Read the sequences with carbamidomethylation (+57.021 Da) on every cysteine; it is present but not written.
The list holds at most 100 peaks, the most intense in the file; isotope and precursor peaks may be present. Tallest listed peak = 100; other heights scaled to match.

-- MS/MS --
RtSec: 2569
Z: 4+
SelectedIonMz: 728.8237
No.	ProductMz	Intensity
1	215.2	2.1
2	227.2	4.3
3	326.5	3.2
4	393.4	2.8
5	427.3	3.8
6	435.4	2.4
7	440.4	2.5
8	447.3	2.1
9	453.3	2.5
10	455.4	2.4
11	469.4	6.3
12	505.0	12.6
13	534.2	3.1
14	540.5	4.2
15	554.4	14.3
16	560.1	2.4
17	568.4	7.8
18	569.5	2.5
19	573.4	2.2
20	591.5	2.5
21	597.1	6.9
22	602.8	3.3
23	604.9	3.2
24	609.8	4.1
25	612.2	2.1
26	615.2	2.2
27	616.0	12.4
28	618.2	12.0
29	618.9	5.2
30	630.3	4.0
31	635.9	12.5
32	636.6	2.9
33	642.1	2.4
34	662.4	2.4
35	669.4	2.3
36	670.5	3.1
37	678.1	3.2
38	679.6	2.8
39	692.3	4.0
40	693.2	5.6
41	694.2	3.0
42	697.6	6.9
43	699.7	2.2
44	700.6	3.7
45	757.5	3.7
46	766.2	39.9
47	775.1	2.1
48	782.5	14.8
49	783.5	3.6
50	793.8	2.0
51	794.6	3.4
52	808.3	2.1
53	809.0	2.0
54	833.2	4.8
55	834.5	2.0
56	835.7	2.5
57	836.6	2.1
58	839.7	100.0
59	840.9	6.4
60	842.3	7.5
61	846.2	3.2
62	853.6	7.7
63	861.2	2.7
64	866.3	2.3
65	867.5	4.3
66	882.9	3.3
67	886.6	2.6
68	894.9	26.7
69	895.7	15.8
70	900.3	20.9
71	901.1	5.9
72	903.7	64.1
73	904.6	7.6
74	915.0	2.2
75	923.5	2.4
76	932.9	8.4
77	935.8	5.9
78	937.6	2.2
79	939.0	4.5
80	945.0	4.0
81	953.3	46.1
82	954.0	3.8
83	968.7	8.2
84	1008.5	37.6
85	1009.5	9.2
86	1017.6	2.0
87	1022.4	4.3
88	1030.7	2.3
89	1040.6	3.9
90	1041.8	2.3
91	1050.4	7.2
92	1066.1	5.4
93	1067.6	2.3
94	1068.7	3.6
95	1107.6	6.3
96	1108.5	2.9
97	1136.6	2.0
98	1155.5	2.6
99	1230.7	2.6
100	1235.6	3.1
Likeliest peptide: VDVSHEDPEVQFNWYVDGVEVHNAK (99%)
Modifications: none; Calculated monoisotopic mass: 2911.3413 Da; Cleavages seen: 11 of 24; Protein match: Immunoglobulin heavy constant gamma 2 (IGHG2, P01859); Protein positions: 143-167; Species: Homo sapiens; Order not fixed by the main ion series: V1-D2, V3-D7, P8-E9, N13-W14, G18-V21, H22-K25
Peak assignments:
y14++ 839.7
y15++ 903.7
y16++ 953.3
y13++ 766.2
b9+ 1008.5
y23+++ 900.3
b7+ 782.5
b10++ or y14-H2O+++ 554.4
b9++ 505.0
y16+++ 635.9
y11++ 616.0
b11++ 618.2
b9+ iso1 1009.5
y24-H2O+++ or y24-NH3+++ 932.9
y9+ 968.7
y8+ 853.6
b10+ 1107.6
y4+ 469.4
b7+ iso1 783.5
b10+ iso1 1108.5
y11+ 1230.7
y10+ 1067.6
b2+ 215.2

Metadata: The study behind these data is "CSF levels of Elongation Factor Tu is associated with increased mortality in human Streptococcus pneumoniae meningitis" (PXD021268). Organism: Homo sapiens. Experimental condition: material: cerebrospinal fluid; clinical group: pneumococcal meningitis; time: hospital admission, before antibiotics. The enzyme used for digestion was trypsin. Peptides were fragmented with CID and the spectra were recorded on LTQ Orbitrap. Expect fragment mass errors of up to 0.5 m/z.